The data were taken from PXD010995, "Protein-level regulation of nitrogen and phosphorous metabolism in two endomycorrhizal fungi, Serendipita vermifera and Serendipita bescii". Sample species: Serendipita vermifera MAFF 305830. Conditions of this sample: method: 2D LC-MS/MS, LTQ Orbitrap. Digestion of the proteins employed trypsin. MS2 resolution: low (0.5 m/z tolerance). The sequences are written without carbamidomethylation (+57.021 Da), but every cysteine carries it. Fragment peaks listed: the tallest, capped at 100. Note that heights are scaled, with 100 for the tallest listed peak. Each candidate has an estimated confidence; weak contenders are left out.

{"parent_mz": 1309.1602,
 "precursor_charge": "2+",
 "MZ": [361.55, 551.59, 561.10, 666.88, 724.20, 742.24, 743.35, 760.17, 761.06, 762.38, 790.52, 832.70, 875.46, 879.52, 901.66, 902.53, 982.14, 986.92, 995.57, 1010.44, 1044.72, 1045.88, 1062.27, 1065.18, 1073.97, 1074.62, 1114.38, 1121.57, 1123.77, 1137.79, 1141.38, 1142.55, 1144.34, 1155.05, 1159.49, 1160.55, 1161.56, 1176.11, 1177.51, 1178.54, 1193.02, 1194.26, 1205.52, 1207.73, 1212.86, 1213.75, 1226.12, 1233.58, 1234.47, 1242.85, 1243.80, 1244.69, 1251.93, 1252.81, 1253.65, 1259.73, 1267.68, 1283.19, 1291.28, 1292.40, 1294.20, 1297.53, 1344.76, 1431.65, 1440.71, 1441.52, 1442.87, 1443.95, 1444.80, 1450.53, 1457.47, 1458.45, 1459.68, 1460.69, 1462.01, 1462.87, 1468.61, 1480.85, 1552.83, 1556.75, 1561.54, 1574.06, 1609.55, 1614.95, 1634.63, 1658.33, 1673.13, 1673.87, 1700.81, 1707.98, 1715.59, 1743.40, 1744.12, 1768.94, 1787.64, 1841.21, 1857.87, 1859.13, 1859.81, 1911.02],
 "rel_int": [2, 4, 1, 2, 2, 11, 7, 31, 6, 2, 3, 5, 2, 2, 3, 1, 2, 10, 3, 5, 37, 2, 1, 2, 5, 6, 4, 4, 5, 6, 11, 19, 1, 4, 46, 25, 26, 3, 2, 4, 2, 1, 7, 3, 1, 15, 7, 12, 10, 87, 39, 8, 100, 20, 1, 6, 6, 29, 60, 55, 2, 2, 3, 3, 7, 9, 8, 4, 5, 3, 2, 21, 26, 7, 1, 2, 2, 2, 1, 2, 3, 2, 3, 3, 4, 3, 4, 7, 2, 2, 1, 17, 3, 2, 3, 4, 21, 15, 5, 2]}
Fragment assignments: no ion series assigned
Sequences that fit: none found
Observed mass: 2616.306 Da